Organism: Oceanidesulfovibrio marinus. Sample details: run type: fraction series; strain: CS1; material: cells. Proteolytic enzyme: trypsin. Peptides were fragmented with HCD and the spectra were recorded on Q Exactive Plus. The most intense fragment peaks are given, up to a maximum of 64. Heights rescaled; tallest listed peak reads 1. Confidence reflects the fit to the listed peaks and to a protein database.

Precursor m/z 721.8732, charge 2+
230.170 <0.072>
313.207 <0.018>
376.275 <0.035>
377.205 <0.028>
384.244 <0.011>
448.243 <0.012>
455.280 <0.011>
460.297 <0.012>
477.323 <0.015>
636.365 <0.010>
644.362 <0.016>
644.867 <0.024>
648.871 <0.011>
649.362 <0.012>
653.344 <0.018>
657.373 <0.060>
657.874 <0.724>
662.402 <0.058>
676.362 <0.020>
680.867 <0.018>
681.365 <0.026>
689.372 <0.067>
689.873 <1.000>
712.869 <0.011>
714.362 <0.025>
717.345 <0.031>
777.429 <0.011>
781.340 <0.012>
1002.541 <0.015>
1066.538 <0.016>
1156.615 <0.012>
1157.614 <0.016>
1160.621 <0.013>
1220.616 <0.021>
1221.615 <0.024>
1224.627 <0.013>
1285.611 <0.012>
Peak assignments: 376.275 is y1; 477.323 is y2; 662.402 is y4; 777.429 is y5; 1066.538 is y8; 377.205 is b1; 448.243 is b2; 781.340 is b5; 460.297 is y2-NH3; 1002.541 is y8-CH4SO; 384.244 is b2-CH4SO; 455.280 is b3-CH4SO; 717.345 is b5-CH4SO; 689.873 is p-CH4SO^2+; 712.869 is p-H2O^2+; 230.170 is whole tag
Proposed peptide: [+229.1629]-M[+15.9949]AAM[+15.9949]DNATK[+229.1629] [90%]
PTMs: a TMT 6/10/11-plex tag on the N-terminus, oxidation on M1, oxidation on M4 and a TMT 6/10/11-plex tag on K9 | Molecular formula: C53[13C]8H105N13[15N]2O20S2 | Explained intensity: 54% | Backbone bonds with an ion: 6 of 8 | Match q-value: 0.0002 | From protein: ATP synthase gamma chain (atpG, A0A6P1ZK43) | Protein positions: 250-258 | Protein's organism: Oceanidesulfovibrio marinus | Precursor neutral mass: 1441.732 Da | Order not fixed by the main ion series: A3-M4, N6-A7